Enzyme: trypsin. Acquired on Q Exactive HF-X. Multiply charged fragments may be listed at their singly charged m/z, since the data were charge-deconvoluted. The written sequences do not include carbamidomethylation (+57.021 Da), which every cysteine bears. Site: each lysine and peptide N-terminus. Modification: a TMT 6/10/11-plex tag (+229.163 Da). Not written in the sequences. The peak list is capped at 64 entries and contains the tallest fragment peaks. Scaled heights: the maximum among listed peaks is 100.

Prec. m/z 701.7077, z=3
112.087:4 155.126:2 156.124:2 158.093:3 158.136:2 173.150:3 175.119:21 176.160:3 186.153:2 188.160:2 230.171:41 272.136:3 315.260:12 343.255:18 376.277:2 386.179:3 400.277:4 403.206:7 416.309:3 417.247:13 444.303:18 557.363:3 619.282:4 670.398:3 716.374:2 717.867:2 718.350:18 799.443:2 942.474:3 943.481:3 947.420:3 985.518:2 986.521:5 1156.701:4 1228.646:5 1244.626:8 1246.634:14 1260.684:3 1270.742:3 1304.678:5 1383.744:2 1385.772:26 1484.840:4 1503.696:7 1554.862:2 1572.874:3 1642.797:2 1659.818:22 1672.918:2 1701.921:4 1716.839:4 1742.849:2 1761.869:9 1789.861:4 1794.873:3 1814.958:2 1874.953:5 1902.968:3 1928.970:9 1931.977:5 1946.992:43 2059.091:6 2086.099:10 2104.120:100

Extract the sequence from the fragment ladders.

From precursor m/z 701.7077 and charge 3+, the neutral mass comes to 2102.101 Da.

Take water plus a proton (19.018) as the start and read the y series from the C-terminus:
y1 175.119: +156.101 = R
y3 403.206: +228.087 = perhaps M + P, or N + N (order unknown)
y5 619.282: +216.076 = perhaps D + T, or E + S (order unknown)
y6 718.350: +99.068 = V
y8 947.420: +229.070 = perhaps D + N (order unknown)
y9 1304.678: +357.258 = K(+229.16)
y 1659.818: +355.140 = unidentified residues
The gap from the last y ion to the whole peptide (MH+) is 443.29, which corresponds to perhaps L/I + T, after taking off the terminal +229.16 (order unknown)

Take a proton (1.007) as the start and read the b series from the N-terminus:
b1 343.255: +342.248 = L/I with the terminal +229.16
b2 444.303: +101.048 = T
b4 670.398: +226.095 = perhaps E + P (order unknown)
b5 799.443: +129.045 = E
b6 1156.701: +357.258 = K(+229.16)
b7 1270.742: +114.041 = N
b8 1385.772: +115.030 = D
b9 1484.840: +99.068 = V
b 1814.958: +330.118 = unidentified residues
Remaining mass between the last b ion and MH+ - H2O: 270.14 = perhaps N + R (order unknown)

Given the precursor mass, the b ion at 1814.958 and the y ion at 403.206 break bonds that are 114.05 apart: N
Given the precursor mass, the b ion at 1814.958 and the y ion at 175.119 break bonds that are 114.04 apart: N

Partial sequence: LT[gap 226.095]EKNDV[gap 216.076]NNR. Each L may be isoleucine.

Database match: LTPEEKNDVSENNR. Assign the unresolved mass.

226.095: PE, 226.095 by calculation
216.076: SE, 216.075 by calculation
The peptide's calculated mass is 2102.101 Da.

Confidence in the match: secure, 99%
Peak annotations:
m/z 175.119: y1
m/z 403.206: y3
m/z 619.282: y5
m/z 718.350: y6
m/z 947.420: y8
m/z 1304.678: y9
m/z 1659.818: y12
m/z 343.255: b1
m/z 444.303: b2
m/z 670.398: b4
m/z 799.443: b5
m/z 1156.701: b6
m/z 1270.742: b7
m/z 1385.772: b8
m/z 1484.840: b9
m/z 1814.958: b12
m/z 158.093: y1-NH3
m/z 272.136: y2-NH3
m/z 386.179: y3-NH3
m/z 1642.797: y12-NH3
m/z 1742.849: y13-H2O
m/z 315.260: a1
m/z 416.309: a2
m/z 716.374: EKND internal
m/z 942.474: PEEKND internal
m/z 112.087: imm R-NH3
m/z 230.171: tag ion
m/z 943.481: PEEKND internal 13C